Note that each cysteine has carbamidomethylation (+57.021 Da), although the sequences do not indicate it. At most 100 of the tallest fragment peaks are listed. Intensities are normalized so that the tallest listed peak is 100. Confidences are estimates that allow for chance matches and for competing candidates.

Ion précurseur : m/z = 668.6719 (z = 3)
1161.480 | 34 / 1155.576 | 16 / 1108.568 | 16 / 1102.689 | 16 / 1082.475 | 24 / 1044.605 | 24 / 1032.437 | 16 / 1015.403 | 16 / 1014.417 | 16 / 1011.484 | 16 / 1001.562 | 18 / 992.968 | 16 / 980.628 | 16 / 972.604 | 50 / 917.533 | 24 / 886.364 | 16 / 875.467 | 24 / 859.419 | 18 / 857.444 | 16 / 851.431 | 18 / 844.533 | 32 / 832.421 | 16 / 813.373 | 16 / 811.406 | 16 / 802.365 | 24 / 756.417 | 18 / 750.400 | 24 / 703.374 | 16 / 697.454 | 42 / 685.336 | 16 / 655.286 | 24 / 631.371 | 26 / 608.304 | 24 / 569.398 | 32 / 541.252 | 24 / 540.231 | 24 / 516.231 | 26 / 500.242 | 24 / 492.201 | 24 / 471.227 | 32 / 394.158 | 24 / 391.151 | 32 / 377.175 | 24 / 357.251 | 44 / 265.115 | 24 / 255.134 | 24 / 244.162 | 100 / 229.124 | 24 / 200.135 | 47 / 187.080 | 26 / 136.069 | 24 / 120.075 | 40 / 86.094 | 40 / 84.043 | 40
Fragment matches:
84.043: immonium E-H2O
86.094: immonium L/I
244.162: y2
265.115: b2
357.251: y3
569.398: y5
697.454: y6
844.533: y7
886.364: b7-NH3
972.604: y8
1014.417: b8-H2O
1015.403: b8-NH3
1032.437: b8
Putative peptide: YTFQDFTEQFQVLLPK
Probability correct: 90%
Modified residues: none
Monoisotopic mass: 2003.0040 Da
Taxon: Homo sapiens
Measured neutral mass: 2002.994 Da

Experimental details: Taxon: Homo sapiens. Proteolysis: trypsin. Analysis was carried out on TripleTOF 5600.